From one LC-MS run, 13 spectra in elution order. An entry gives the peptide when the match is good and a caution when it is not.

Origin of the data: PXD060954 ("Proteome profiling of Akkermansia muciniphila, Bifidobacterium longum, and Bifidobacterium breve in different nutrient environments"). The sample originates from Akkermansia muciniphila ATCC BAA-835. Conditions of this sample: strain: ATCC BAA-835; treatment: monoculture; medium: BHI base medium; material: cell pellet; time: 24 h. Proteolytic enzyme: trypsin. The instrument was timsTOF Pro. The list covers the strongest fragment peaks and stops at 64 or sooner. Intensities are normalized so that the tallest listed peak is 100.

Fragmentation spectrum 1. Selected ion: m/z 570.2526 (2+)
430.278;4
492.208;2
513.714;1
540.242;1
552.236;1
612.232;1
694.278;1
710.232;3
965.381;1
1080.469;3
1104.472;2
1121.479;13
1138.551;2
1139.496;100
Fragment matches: 430.278 -> y4, 513.714 -> y9(2+), 710.232 -> b6, 965.381 -> b9, 694.278 -> y6-H2O, 1139.496 -> precursor
Ranking: {"IQADEDGVVR with a calcium ion in place of two protons (+37.947 Da); the site is not settled": 0.40, "another sequence or form": 0.60}

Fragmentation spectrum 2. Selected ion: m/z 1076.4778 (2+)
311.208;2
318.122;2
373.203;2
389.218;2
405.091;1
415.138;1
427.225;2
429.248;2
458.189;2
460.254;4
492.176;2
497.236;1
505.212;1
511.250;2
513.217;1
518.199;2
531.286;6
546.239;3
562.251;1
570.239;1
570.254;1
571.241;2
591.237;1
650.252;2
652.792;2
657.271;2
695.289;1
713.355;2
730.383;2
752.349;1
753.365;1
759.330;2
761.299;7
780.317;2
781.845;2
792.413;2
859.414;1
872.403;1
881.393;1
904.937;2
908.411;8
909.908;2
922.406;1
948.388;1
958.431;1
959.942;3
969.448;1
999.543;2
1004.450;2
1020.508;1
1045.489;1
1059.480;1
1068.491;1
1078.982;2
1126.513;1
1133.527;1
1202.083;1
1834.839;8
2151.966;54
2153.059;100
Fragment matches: 389.218 -> y3, 460.254 -> y4, 531.286 -> y5, 730.383 -> y7, 1834.839 -> y17, 591.237 -> b5, 713.355 -> y7-NH3, 1059.480 -> y10-NH3, 959.942 -> y18-NH3(2+), 761.299 -> b7-H2O, 2151.966 -> precursor
Ranking: {"SETWSTSPAEAM[Oxidation]QQAAAQNK": 0.85, "another sequence or form": 0.15}
Elemental formula: C88H138N26O35S
Precursor mass error: -6.0 ppm

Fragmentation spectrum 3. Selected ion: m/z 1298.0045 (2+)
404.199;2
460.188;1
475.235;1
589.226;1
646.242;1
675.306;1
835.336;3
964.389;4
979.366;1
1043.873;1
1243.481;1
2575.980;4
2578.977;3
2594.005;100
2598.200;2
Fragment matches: 404.199 -> y3, 475.235 -> y4, 675.306 -> y6, 835.336 -> y7, 460.188 -> b4, 589.226 -> b5, 646.242 -> b6, 964.389 -> b9, 2594.005 -> precursor
Ranking: {"QMEAEGFGNC[Carbamidomethyl]TNQYEC[Carbamidomethyl]EAAC[Carbamidomethyl]PK picked at isotope +1": 0.85, "another sequence or form": 0.15}
Elemental formula: C104H156N30O40S4

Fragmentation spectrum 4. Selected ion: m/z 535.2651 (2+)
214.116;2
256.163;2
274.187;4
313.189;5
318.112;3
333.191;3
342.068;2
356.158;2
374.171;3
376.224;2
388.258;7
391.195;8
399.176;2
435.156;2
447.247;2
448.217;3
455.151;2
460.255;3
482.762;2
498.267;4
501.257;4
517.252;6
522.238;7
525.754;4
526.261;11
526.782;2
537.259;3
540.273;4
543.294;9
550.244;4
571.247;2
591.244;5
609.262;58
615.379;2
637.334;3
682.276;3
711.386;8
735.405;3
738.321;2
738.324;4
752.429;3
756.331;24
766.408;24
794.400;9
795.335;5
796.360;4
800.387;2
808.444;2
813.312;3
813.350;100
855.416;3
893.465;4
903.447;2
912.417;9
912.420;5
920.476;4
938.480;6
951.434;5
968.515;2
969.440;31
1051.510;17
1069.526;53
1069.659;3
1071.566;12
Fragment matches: 391.195 -> y3, 522.238 -> y4, 609.262 -> y5, 756.331 -> y6, 813.350 -> y7, 912.420 -> y8, 969.440 -> y9, 256.163 -> b3, 313.189 -> b4, 460.255 -> b5, 374.171 -> y3-NH3, 738.324 -> y6-H2O, 795.335 -> y7-H2O, 951.434 -> y9-H2O, 525.754 -> precursor-H2O(2+), 214.116 -> internal-GVG, 526.261 -> precursor-H2O(2+)+i
Ranking: {"VGVGFSMTDR picked at isotope +1": 0.90}
Elemental formula: C45H73N13O15S

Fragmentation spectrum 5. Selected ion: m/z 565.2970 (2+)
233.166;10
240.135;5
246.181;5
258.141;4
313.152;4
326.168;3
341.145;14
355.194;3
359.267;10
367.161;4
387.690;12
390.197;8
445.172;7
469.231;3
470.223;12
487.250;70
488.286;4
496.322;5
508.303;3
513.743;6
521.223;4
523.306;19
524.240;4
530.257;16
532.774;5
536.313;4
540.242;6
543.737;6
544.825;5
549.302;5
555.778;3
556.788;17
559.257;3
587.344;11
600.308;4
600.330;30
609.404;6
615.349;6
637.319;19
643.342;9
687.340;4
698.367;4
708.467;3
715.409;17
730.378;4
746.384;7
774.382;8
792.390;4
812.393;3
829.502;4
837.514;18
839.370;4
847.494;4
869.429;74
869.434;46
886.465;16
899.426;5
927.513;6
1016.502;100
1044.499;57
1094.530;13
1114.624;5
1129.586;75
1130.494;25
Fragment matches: 390.197 -> y3, 487.250 -> y4, 600.330 -> y5, 869.434 -> y8, 1016.502 -> y9, 530.257 -> b5, 643.342 -> b6, 258.141 -> y2-H2O, 470.223 -> y4-NH3, 233.166 -> a2, 615.349 -> a6, 556.788 -> precursor-NH3(2+), 1129.586 -> precursor, 326.168 -> internal-T[Dehydrated]EI, 341.145 -> internal-PNE
Ranking: {"LFGT[Dehydrated]EIPNEK": 0.65, "LFGTE[Dehydrated]IPNEK": 0.25}
The doubt is over which residue is modified.

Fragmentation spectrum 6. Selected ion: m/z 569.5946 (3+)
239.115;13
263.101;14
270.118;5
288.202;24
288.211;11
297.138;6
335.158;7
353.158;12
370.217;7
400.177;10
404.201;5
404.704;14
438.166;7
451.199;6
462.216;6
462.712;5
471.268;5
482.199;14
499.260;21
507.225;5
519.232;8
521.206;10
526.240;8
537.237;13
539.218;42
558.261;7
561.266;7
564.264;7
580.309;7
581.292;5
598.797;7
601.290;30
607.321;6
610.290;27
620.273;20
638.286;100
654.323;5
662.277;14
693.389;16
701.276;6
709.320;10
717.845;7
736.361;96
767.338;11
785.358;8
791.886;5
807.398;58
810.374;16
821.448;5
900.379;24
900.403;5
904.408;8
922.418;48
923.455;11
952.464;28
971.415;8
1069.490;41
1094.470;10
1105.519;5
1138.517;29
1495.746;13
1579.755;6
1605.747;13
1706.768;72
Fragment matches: 288.202 -> y2, 736.361 -> y6, 807.398 -> y7, 404.201 -> y7(2+), 922.418 -> y8, 1069.490 -> y9, 1605.747 -> y14, 239.115 -> b2, 353.158 -> b3, 482.199 -> b4, 539.218 -> b5, 270.118 -> b5(2+), 638.286 -> b6, 785.358 -> b7, 900.379 -> b8, 971.415 -> b9, 904.408 -> y8-H2O, 526.240 -> y9-H2O(2+), 521.206 -> b5-H2O, 620.273 -> b6-H2O, 767.338 -> b7-H2O, 701.276 -> b13-H2O(2+), 610.290 -> a6, 1706.768 -> precursor, 263.101 -> internal-FD
Ranking: {"THNEGVFDAYT[Dehydrated]SDIR": 0.40, "THNEGVFDAYTS[Dehydrated]DIR": 0.30, "THNEGVFDAYTSD[Dehydrated]IR": 0.20}
The doubt is over which residue is modified.

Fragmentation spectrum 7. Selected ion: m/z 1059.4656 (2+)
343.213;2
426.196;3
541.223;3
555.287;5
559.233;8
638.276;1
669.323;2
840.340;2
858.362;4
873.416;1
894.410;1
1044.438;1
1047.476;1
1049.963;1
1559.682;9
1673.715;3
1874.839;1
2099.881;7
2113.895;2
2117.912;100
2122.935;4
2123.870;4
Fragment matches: 343.213 -> y3, 555.287 -> y5, 669.323 -> y6, 873.416 -> y8, 1559.682 -> y15, 894.410 -> y17(2+), 1874.839 -> y18, 559.233 -> b5, 858.362 -> b8, 426.196 -> b4-H2O, 541.223 -> b5-H2O, 638.276 -> b6-H2O, 2117.912 -> precursor
Ranking: {"ENSLDPMAGQN[Deamidated]SGFNPDPAR": 0.50, "ENSLDPMAGQ[Deamidated]NSGFNPDPAR": 0.25, "ENSLDPMAGQNSGFNPDPAR picked at isotope +1": 0.05, "another sequence or form": 0.20}

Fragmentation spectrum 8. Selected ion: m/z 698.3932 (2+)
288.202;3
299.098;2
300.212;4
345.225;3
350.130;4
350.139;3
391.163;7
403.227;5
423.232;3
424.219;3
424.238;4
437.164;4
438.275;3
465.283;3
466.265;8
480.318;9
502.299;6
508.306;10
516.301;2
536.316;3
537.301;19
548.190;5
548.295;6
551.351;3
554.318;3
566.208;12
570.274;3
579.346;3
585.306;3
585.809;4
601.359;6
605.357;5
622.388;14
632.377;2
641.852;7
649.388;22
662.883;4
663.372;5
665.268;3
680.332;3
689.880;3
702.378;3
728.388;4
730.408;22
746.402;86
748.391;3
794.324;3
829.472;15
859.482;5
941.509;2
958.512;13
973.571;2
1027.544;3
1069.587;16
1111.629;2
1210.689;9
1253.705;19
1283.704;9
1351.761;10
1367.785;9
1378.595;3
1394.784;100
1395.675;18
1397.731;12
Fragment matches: 548.295 -> y6, 746.402 -> y8, 859.482 -> y9, 1069.587 -> y11, 1253.705 -> y13, 662.883 -> y14(2+), 424.219 -> b5, 537.301 -> b6, 728.388 -> y8-H2O, 632.377 -> b7-H2O, 730.408 -> b8-NH3, 689.880 -> precursor-NH3(2+)
Ranking: {"AAAIN[Ammonia-loss]IIPTTTGAAK": 0.70, "another sequence or form": 0.30}

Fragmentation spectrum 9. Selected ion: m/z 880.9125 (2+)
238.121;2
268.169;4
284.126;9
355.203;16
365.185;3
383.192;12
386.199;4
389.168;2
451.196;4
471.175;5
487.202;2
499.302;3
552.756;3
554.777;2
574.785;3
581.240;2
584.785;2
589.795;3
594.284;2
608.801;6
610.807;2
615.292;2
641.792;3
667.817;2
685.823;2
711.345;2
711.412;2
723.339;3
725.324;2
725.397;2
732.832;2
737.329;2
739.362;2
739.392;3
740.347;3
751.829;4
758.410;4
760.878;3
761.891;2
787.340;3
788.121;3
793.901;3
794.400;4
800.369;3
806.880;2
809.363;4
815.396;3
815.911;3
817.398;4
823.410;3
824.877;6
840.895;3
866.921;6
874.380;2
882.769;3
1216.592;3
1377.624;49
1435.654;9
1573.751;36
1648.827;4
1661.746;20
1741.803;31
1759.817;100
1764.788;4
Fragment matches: none
Ranking: unassigned

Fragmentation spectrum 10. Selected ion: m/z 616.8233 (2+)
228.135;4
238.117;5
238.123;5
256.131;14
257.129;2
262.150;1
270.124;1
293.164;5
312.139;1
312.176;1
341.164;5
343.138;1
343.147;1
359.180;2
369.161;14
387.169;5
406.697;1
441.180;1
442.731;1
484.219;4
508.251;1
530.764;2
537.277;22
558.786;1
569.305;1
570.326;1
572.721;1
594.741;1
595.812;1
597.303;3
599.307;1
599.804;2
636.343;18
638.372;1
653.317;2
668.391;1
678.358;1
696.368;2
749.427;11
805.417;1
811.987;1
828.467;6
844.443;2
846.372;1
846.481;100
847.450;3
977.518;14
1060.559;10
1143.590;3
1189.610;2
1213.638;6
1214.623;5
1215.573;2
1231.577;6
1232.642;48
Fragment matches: 262.150 -> y2, 537.277 -> y4, 636.343 -> y5, 749.427 -> y6, 846.481 -> y7, 977.518 -> y8, 1060.559 -> y9, 256.131 -> b3, 387.169 -> b4, 484.219 -> b5, 597.303 -> b6, 696.368 -> b7, 828.467 -> y7-H2O, 1143.590 -> y10-H2O, 238.117 -> b3-H2O, 369.161 -> b4-H2O, 678.358 -> b7-H2O, 228.135 -> a3, 569.305 -> a6, 1232.642 -> precursor, 312.139 -> internal-T[Dehydrated]MP
Ranking: {"ATT[Dehydrated]MPLVFQSR": 0.80, "AT[Dehydrated]TMPLVFQSR": 0.05}
The doubt is over which residue is modified.

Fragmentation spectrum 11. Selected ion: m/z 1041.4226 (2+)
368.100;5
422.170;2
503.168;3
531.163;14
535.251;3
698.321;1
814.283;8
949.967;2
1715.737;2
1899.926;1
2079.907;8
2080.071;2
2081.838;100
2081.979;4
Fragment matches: 422.170 -> y3, 535.251 -> y4, 698.321 -> y5, 368.100 -> b3, 531.163 -> b4, 814.283 -> b7, 503.168 -> a4, 2081.838 -> precursor
Ranking: {"C[Pyro-carbamidomethyl]SHYPADPYFYYLC[Carbamidomethyl]DK": 0.40, "another sequence or form": 0.60}

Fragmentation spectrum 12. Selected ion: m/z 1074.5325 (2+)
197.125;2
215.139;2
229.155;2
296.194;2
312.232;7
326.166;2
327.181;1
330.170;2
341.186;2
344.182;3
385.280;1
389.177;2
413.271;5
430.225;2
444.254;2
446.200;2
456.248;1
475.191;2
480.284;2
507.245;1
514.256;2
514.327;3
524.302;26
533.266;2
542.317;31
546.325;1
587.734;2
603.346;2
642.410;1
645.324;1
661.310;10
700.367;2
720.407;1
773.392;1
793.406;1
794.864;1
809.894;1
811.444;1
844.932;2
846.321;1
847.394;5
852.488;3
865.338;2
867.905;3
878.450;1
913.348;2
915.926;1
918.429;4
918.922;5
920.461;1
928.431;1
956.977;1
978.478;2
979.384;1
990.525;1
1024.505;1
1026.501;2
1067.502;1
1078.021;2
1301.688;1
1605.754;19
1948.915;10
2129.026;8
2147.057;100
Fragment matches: 661.310 -> y6, 847.394 -> y7, 1605.754 -> y14, 867.905 -> y15(2+), 918.429 -> y16(2+), 1948.915 -> y17, 1024.505 -> y18(2+), 312.232 -> b3, 413.271 -> b4, 542.317 -> b5, 344.182 -> y3-NH3, 794.864 -> y14-NH3(2+), 524.302 -> b5-H2O, 793.406 -> b8-NH3, 385.280 -> a4, 514.327 -> a5, 2147.057 -> precursor
Ranking: {"VVITEPGNTEFLWGDQVDK picked at isotope +1": 0.90}
Elemental formula: C97H147N23O32

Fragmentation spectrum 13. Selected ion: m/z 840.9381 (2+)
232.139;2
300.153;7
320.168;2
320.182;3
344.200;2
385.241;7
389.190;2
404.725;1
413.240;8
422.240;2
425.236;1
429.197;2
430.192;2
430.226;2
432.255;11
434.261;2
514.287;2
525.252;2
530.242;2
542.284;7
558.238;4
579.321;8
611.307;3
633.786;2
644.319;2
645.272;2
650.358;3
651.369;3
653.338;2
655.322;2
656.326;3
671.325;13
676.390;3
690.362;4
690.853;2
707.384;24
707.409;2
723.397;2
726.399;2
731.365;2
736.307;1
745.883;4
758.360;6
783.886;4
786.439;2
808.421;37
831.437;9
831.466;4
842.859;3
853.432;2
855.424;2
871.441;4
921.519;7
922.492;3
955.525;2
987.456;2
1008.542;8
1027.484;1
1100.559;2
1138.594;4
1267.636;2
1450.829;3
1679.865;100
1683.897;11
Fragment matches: 232.139 -> y2, 432.255 -> y4, 579.321 -> y5, 650.358 -> y6, 707.384 -> y7, 808.421 -> y8, 404.725 -> y8(2+), 921.519 -> y9, 1008.542 -> y10, 690.362 -> y13(2+), 300.153 -> b3, 413.240 -> b4, 542.284 -> b5, 671.325 -> b6, 758.360 -> b7, 871.441 -> b8, 1100.559 -> b11, 745.883 -> y14-H2O(2+), 853.432 -> b8-H2O, 385.241 -> a4, 514.287 -> a5, 831.437 -> precursor-NH3(2+), 429.197 -> internal-GEIE
Ranking: {"IGEIEESLTGAFLSGR picked at isotope +2": 0.99}
Elemental formula: C73H119N19O26